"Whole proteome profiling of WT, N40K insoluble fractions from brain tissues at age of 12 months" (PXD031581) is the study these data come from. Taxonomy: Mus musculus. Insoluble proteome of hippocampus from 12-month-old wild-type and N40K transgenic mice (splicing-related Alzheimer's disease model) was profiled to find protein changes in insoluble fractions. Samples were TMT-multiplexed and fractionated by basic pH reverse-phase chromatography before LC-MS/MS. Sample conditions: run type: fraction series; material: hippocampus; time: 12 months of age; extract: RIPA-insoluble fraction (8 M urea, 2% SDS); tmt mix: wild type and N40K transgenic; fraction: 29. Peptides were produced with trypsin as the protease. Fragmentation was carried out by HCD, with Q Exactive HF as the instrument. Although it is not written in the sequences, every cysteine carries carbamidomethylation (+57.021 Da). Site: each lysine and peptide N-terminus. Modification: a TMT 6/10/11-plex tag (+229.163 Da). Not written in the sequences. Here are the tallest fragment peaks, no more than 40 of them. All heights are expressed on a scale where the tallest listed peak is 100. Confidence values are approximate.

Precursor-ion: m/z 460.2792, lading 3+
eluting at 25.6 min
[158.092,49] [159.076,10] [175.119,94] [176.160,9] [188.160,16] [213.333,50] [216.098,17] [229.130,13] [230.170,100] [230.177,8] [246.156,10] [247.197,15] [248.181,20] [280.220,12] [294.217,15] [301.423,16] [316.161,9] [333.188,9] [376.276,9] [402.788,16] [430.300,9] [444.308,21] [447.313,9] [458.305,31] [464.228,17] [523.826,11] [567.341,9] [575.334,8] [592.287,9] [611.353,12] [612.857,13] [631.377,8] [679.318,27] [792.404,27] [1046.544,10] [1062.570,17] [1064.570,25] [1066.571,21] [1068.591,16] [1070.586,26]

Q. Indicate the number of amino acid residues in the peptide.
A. The peptide has 8 residues.

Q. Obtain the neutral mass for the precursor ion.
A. 1377.816 Da, i.e. (m/z − 1.00728) × 3.

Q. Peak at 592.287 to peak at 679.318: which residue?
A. The match is serine (S): gap 87.031, residue mass 87.032.

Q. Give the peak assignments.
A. 175.119: y1, 246.156: y2, 333.188: y3, 464.228: y4, 592.287: y5, 679.318: y6, 792.404: y7, 294.217: b1++, 458.305: b4++, 523.826: b5++, 567.341: b6++, 158.092: y1-NH3, 229.130: y2-NH3, 316.161: y3-NH3, 159.076: int. SA, 216.098: int. SQ, 230.170: tag ion

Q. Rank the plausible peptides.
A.
1. KLSQMSAR 99%

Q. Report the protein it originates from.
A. Protein FAM81A (Fam81a, Q3UXZ6), residues 269 to 276.

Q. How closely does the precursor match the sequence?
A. Calculated m/z 460.2795 implies an error of -0.7 ppm.

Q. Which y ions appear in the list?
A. y1, y2, y3, y4, y5, y6 and y7.